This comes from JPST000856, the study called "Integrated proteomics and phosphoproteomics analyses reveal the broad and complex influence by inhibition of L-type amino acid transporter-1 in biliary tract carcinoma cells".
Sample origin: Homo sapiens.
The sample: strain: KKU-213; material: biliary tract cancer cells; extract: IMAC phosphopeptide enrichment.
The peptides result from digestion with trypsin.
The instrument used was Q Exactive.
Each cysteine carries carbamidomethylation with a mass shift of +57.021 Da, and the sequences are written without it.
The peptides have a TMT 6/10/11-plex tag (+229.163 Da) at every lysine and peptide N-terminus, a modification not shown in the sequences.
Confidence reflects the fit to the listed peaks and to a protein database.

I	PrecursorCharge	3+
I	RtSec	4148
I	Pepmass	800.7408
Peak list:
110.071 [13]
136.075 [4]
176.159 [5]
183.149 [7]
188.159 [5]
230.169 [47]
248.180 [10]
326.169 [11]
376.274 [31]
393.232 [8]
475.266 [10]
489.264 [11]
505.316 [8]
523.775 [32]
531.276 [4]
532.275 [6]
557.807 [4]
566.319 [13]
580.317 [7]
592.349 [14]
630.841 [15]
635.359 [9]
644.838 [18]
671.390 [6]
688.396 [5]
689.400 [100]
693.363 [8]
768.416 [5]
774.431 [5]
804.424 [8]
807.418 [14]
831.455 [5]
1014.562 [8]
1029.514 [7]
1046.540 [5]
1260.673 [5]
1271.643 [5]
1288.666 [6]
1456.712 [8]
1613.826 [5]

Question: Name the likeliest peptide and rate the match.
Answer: YLERGES[+79.9663]IEPLDPSEK
Confidence in the match: almost certain

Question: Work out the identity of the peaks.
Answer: imm Y = 136.08, intact tag = 230.17, internal PLD = 326.17, y1+ = 376.27, b1+ = 393.23, b6++ = 489.26, y2+ = 505.32, b7-H3PO4++ = 523.78, b8-H3PO4++ = 580.32, y3+ = 592.35, b3+ = 635.36, b9-H3PO4++ = 644.84, y4-H2O+ = 671.39, y4+ = 689.40, b10-H3PO4++ = 693.36, b4-NH3+ = 774.43, y5+ = 804.42, b12-H3PO4++ = 807.42, b5-NH3+ = 831.46, y7+ = 1014.56, b7-H3PO4+ = 1046.54, b9-H3PO4+ = 1288.67, b12-H3PO4+ = 1613.83